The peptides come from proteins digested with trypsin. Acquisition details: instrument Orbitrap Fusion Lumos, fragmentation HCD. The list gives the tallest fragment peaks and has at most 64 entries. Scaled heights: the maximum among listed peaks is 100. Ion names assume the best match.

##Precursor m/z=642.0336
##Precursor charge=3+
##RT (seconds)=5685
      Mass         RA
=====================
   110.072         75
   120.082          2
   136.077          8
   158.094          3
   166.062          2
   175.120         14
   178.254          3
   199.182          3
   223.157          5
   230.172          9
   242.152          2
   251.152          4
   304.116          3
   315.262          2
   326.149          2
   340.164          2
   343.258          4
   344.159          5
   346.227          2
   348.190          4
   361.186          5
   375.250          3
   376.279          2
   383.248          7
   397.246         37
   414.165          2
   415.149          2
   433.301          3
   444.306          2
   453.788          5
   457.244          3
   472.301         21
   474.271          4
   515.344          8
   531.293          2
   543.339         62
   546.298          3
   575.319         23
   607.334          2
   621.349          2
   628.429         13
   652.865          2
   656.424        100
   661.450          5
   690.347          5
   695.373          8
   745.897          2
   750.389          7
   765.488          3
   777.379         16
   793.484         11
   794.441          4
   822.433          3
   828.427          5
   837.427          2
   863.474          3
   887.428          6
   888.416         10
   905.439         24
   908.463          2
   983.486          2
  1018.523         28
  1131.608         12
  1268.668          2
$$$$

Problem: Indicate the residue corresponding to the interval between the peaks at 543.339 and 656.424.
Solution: The separation is 113.085, consistent with leucine or isoleucine (L/I) at residue mass 113.084.

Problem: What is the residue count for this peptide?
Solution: Residues: 15.

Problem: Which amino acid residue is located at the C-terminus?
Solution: R, that is, arginine.

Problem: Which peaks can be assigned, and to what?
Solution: 175.120: y1 +R | 361.186: y3 +GE | 474.271: y4 +I | 575.319: y5 +T | 690.347: y6 +D | 777.379: y7 +S | 905.439: y8 +Q | 1018.523: y9 +I | 1131.608: y10 +L | 1268.668: y11 +H | 343.258: b1 +[TMT6plex]-L | 472.301: b2 +E | 543.339: b3 +A | 656.424: b4 +I | 793.484: b5 +H | 397.246: b5^2 | 453.788: b6^2 +L | 158.094: y1-NH3 | 344.159: y3-NH3 | 457.244: y4-NH3 | 887.428: y8-H2O | 888.416: y8-NH3 | 315.262: a1 | 444.306: a2 | 515.344: a3 | 628.429: a4 | 765.488: a5 | 223.157: internal IH-CO | 242.152: internal IQ | 251.152: internal IH | 304.116: internal SDT | 110.072: immonium H | 230.172: cleaved tag

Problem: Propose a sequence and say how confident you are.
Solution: [TMT6plex]-LEAIHLIQSDTIGER
Chance of being right: 99%